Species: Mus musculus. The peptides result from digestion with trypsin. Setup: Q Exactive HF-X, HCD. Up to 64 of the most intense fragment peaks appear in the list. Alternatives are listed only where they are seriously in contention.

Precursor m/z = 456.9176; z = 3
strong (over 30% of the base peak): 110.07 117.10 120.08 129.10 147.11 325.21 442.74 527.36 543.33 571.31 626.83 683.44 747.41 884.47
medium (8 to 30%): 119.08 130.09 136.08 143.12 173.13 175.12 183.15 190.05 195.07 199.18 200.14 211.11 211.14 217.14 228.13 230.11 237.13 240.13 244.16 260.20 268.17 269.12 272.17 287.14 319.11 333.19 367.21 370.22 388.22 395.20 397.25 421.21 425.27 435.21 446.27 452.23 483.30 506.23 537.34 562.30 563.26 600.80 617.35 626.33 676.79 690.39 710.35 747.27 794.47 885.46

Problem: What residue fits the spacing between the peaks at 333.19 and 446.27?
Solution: A gap of 113.08 fits leucine or isoleucine (L/I), residue mass 113.08.

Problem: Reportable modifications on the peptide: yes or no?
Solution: The answer is no.

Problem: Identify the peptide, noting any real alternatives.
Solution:
1. VQGTVHGFPISAR [very high, 99%]

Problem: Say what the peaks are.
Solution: 747.41 is y(7), 543.33 is y(5), 442.74 is y(8)^2, 626.83 is y(12)-NH3^2, 110.07 is imm(H), 571.31 is y(11)^2, 120.08 is imm(F), 884.47 is y(8), 175.12 is y(1), 333.19 is y(3), 211.11 is b(2)-NH3, 228.13 is b(2), 626.33 is y(12)-H2O^2, 690.39 is y(6), 395.20 is internal-GTVH, 272.17 is y(5)^2, 183.15 is internal-PI-CO, 287.14 is internal-QGT, 269.12 is internal-QGT-H2O, 237.13 is internal-VH, 200.14 is a(2), 562.30 is b(11)^2, 446.27 is y(4), 211.14 is internal-PI